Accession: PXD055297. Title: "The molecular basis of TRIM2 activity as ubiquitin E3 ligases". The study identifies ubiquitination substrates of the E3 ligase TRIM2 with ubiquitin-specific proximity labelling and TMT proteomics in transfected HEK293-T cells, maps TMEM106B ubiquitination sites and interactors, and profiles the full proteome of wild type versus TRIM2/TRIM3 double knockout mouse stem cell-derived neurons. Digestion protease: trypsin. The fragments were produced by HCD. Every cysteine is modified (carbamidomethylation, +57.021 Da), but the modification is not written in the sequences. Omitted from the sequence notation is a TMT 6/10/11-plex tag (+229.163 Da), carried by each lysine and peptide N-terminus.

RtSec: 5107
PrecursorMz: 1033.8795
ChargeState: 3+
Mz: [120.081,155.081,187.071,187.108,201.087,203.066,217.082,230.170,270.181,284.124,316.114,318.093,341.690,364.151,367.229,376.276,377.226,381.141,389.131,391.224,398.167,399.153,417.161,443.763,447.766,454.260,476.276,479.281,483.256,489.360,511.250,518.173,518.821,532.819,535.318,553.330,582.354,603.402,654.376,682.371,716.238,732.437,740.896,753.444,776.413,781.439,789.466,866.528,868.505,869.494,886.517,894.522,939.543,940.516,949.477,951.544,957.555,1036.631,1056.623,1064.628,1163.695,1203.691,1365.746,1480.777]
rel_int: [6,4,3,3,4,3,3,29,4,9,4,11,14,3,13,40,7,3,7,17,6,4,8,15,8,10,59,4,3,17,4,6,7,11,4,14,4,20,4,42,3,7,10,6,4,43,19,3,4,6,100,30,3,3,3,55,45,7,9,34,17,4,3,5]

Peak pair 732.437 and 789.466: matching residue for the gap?
Between the peaks lies a gap of 57.029, matching glycine (G), for which the residue mass is 57.021.

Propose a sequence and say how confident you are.
HSVEVLGIVSDDAETDFVAPGENLK, probability 99%

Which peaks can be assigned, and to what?
120.081 [imm. F] | 155.081 [PG internal] | 187.071 [DA internal] | 187.108 [SV internal] | 201.087 [AE internal] | 203.066 [SD internal] | 217.082 [TD internal] | 230.170 [intact tag] | 270.181 [VLG internal] | 284.124 [PGE internal] | 316.114 [DAE internal] | 318.093 [SDD internal] | 341.690 [b4^2] | 364.151 [TDF internal] | 367.229 [b1] | 376.276 [y1] | 389.131 [SDDA internal] | 391.224 [b5^2] | 398.167 [PGEN internal] | 417.161 [VSDD internal] | 443.763 [y6^2] | 447.766 [b6^2] | 454.260 [b2] | 476.276 [b7^2] | 479.281 [y7^2] | 489.360 [y2] | 511.250 [PGENL internal] | 532.819 [b8^2] | 535.318 [b3-H2O] | 553.330 [b3] | 582.354 [b9^2] | 603.402 [y3] | 654.376 [a4] | 682.371 [b4] | 732.437 [y4] | 740.896 [b12^2] | 753.444 [a5] | 776.413 [b13^2] | 781.439 [b5] | 789.466 [y5] | 866.528 [a6] | 868.505 [y6-H2O] | 869.494 [y6-NH3] | 886.517 [y6] | 894.522 [b6] | 939.543 [y7-H2O] | 951.544 [b7] | 957.555 [y7] | 1036.631 [a8] | 1056.623 [y8] | 1064.628 [b8] | 1163.695 [b9] | 1203.691 [y9] | 1365.746 [b11] | 1480.777 [b12]

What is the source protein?
Eukaryotic peptide chain release factor GTP-binding subunit ERF3B (Gspt2, Q149F3, Mus musculus), residues 472 to 496.

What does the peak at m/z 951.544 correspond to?
The peak at m/z 951.544 comes from b7, that is, the first 7 residues (HSVEVLG), charge 1+.